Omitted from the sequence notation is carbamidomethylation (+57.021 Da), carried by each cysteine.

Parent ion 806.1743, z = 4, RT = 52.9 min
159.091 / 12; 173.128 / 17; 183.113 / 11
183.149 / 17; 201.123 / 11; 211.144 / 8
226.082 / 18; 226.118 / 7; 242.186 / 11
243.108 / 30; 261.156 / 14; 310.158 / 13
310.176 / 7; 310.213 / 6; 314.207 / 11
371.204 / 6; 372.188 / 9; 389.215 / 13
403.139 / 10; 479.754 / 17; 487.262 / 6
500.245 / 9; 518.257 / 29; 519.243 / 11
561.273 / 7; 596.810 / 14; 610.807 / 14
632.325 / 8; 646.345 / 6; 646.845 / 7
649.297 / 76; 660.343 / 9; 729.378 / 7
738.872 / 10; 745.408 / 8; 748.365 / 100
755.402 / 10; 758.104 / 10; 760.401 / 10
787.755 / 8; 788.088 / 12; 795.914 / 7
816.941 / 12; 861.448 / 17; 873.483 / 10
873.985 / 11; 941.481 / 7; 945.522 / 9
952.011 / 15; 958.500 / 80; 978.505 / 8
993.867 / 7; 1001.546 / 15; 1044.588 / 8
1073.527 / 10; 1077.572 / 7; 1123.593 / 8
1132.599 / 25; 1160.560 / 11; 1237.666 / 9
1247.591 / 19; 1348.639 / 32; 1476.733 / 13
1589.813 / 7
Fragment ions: 173.128 [int SL-CO], 183.113 [int SL-H2O], 183.149 [int PI-CO], 201.123 [int SL], 211.144 [int PI], 226.082 [b2-NH3], 242.186 [int IK], 243.108 [b2], 261.156 [y2], 310.213 [int PIV], 314.207 [int SLI], 371.204 [y3-H2O], 372.188 [y3-NH3], 389.215 [y3], 403.139 [b3], 479.754 [y8²⁺], 500.245 [y4-H2O], 518.257 [y4], 561.273 [b9²⁺], 610.807 [b10²⁺], 649.297 [y5], 660.343 [b11²⁺], 738.872 [y13²⁺], 748.365 [y6], 755.402 [b20³⁺], 760.401 [b13²⁺], 787.755 [b21³⁺], 788.088 [b21³⁺ iso1], 816.941 [b14²⁺], 861.448 [y7], 873.483 [b15²⁺], 873.985 [b15²⁺ iso1], 941.481 [y8-NH3], 952.011 [y17²⁺], 958.500 [y8], 993.867 [y26³⁺], 1001.546 [y18²⁺], 1073.527 [y9], 1123.593 [b20-H2O²⁺], 1132.599 [b20²⁺], 1160.560 [y10], 1237.666 [b22²⁺], 1247.591 [y11], 1348.639 [y12], 1476.733 [y13], 1589.813 [y14]
Suggested sequence: NQCEGIKKYVVSLIIKTSSDPIVMEQNK (highly likely, 90%)
Modifications: only the fixed ones
Chemical formula: C140H237N37O45S2
Calculated monoisotopic mass: 3220.6836 Da
Precursor error: -4.8 ppm
Matched intensity: 84%
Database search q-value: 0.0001
Source protein: Exportin-1 (emb, Q9TVM2)
Protein positions: 94-121
Protein's organism: Drosophila melanogaster
Order taken from the database: N1-Q2, E4-Y9, S12-L13, N27-K28

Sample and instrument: Sampled organism(s): Drosophila melanogaster. Sample details: material: ovary; genotype: transgenic Zucchini-TurboID; treatment: bait: Zucchini-TurboID; extract: streptavidin-enriched biotinylated peptides. The sample was digested using trypsin. These are HCD spectra acquired on Orbitrap Eclipse.